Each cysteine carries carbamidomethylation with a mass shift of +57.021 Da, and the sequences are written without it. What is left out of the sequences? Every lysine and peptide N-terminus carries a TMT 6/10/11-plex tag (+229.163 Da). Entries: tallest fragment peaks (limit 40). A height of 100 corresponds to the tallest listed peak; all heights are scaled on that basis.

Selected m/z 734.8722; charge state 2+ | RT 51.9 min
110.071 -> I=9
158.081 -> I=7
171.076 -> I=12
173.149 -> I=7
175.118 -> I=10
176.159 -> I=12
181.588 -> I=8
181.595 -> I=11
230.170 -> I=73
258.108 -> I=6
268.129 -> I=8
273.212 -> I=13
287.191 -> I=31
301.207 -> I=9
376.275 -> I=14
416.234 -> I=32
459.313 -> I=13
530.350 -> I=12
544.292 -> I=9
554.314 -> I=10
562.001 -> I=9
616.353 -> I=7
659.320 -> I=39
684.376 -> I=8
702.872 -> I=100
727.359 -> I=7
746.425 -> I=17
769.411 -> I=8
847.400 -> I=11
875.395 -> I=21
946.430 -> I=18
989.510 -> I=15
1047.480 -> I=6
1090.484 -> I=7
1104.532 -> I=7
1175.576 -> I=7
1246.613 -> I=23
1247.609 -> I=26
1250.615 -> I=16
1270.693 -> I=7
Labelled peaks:
| m/z | ion |
|---|---|
| 230.170 | cleaved tag |
| 273.212 | a1 |
| 301.207 | b1 |
| 376.275 | y1 |
| 416.234 | b2 |
| 459.313 | y2-64 |
| 530.350 | y3-64 |
| 544.292 | b3 |
| 659.320 | b4 |
| 702.872 | prec-64^2 |
| 746.425 | y5-64 |
| 847.400 | a6 |
| 875.395 | b6 |
| 946.430 | b7 |
| 989.510 | y7-64 |
| 1104.532 | y8-64 |
Matches:
  ADQDSEAM[+15.9949]K, almost certain
PTMs: oxidation on M8; Monoisotopic mass: 1467.7281 Da; Precursor mass error: +1.2 ppm; Matched intensity: 61%; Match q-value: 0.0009; Precursor neutral mass: 1467.730 Da

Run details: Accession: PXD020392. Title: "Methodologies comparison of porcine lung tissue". The sample derives from Sus scrofa domesticus. The sample: material: lung tissue; tmt mix: control and hydrogen sulfide inhalation lung samples; fraction: fraction 4. The digesting enzyme was trypsin. Instrument used: Orbitrap Fusion Lumos. Fragmentation used: HCD.